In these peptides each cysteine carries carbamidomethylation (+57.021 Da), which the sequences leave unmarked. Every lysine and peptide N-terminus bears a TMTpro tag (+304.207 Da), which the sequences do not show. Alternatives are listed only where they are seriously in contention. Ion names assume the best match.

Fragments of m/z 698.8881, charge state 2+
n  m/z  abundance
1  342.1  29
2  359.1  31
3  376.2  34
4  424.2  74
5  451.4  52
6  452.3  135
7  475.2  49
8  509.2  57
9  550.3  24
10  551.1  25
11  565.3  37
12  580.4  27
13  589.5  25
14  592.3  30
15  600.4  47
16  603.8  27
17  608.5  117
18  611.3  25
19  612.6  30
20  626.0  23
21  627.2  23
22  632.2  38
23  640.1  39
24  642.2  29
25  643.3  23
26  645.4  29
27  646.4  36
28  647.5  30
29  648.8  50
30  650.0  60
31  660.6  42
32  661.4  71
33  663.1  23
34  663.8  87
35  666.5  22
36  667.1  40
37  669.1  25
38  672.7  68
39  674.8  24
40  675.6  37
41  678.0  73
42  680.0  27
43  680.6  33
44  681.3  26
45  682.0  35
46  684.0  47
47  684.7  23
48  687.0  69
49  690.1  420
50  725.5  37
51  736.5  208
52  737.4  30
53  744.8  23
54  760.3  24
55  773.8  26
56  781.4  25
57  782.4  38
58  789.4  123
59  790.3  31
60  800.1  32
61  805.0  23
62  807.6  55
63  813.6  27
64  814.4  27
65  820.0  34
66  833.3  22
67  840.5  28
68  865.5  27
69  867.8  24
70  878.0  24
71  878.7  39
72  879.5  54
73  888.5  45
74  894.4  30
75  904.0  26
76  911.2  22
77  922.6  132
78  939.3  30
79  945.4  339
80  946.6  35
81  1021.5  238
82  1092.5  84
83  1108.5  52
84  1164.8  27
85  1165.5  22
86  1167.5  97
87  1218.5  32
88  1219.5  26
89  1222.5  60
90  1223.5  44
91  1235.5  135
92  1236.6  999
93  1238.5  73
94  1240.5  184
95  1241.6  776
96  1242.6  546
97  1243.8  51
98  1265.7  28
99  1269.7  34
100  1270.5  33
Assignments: 376.2 (y3 +SNR), 475.2 (y4 +V), 661.4 (y5 +W), 789.4 (y6 +Q), 888.5 (y7 +V), 945.4 (y8 +G), 452.3 (b1 +F), 509.2 (b2 +G), 608.5 (b3 +V), 736.5 (b4 +Q), 922.6 (b5 +W), 1021.5 (b6 +V), 1108.5 (b7 +S), 424.2 (a1), 580.4 (a3), 690.1 (parent-H2O^2+), 737.4 (b4 iso1), 790.3 (y6 iso1), 946.6 (y8 iso1)
First choice: FGVQWVSNR [almost certain, 99%]
Elemental formula: C58[13C]7H98N16[15N]2O16
Theoretical neutral mass: 1395.7584 Da
Mass error: +2.3 ppm
Share of listed intensity explained: 29%
Bonds covered: 7 of 8
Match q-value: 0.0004
Cleavage: one end was not made by the enzyme

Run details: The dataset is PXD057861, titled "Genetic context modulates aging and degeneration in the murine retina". Taxonomy: Mus musculus. Enzymatic digestion was performed using trypsin. Measured on Orbitrap Eclipse (CID). Low-resolution MS/MS; allow 0.5 m/z on fragment masses.